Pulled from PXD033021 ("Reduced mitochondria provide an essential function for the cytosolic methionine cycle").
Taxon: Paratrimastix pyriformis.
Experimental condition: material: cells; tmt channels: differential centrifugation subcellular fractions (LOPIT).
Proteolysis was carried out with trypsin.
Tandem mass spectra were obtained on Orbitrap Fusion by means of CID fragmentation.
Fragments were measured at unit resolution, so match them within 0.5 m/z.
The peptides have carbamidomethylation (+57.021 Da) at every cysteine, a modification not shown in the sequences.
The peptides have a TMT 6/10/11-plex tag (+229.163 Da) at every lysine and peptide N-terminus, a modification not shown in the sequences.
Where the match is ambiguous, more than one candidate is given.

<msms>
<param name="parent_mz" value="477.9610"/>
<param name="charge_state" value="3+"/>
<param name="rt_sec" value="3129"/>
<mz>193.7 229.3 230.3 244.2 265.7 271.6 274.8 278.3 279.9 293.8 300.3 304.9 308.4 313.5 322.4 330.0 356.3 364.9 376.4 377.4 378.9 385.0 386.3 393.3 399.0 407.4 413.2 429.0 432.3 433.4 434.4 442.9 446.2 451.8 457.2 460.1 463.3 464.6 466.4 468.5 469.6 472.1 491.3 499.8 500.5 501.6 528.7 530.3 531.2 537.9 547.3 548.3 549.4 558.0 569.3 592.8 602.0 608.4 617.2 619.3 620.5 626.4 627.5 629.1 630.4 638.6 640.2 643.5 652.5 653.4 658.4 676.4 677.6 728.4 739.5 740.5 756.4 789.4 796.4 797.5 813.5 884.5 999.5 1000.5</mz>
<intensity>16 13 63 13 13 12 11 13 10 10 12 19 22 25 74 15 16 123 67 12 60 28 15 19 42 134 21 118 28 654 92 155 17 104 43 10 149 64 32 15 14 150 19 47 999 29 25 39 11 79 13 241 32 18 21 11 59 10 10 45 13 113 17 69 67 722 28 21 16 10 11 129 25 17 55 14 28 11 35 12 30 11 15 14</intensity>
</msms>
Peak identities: 376.4 (y1 +K), 433.4 (y2 +G), 548.3 (y3 +D), 619.3 (y4 +A), 676.4 (y5 +G), 643.5 (b4), 322.4 (b4²⁺), 756.4 (b5 +I), 378.9 (b5²⁺), 813.5 (b6 +G), 407.4 (b6²⁺), 442.9 (b7²⁺ +A), 500.5 (b8²⁺ +D), 528.7 (b9²⁺ +G), 626.4 (b4-NH3), 472.1 (p-H2O³⁺), 377.4 (y1 isotope), 434.4 (y2 isotope), 549.4 (y3 isotope), 620.5 (y4 isotope), 627.5 (b4-NH3 isotope), 677.6 (y5 isotope)
Possible sequences:
* RVTGIGADGK	0.99
Modifications: only the fixed ones
Calculated mass: 1430.8611 Da
Error: +0.0 ppm
Organism: Paratrimastix pyriformis
Stretches of unproven order: R1-G4